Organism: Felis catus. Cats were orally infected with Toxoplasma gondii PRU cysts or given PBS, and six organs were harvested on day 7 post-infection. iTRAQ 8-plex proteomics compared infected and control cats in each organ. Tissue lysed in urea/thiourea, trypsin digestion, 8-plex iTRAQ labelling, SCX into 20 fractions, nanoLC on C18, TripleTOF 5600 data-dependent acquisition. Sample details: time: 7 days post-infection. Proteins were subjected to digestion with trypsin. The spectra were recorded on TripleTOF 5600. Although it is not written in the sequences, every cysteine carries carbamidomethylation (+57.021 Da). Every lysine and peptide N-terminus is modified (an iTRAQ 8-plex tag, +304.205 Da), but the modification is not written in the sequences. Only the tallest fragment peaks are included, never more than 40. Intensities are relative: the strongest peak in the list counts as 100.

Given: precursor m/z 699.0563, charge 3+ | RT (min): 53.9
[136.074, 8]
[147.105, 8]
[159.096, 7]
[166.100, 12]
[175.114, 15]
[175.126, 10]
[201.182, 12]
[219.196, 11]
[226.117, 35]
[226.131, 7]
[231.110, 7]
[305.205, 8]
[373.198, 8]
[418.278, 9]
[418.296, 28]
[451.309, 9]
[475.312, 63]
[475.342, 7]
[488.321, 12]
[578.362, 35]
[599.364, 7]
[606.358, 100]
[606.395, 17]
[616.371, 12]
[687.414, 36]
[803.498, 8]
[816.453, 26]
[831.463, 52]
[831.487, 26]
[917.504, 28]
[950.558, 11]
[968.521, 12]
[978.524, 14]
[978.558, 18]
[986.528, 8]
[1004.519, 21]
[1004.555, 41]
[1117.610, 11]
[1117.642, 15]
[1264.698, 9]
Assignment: LGMPQFLSTEAQSLLR
P(correct): 99%
PTMs: only the fixed ones
Share of listed intensity explained: 62%
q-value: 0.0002
Order taken from the database: P4-Q5, S13-R16
Fragment assignments:
mz,ion
606.36,b3
475.31,b2
831.46,b5
687.41,y6
578.36,a3
226.12,internal-PQ
917.50,y8
418.30,b1
816.45,y7
1004.52,y9
978.52,b6
616.37,y5
488.32,y4
1117.61,y10
1264.70,y11
986.53,y9-18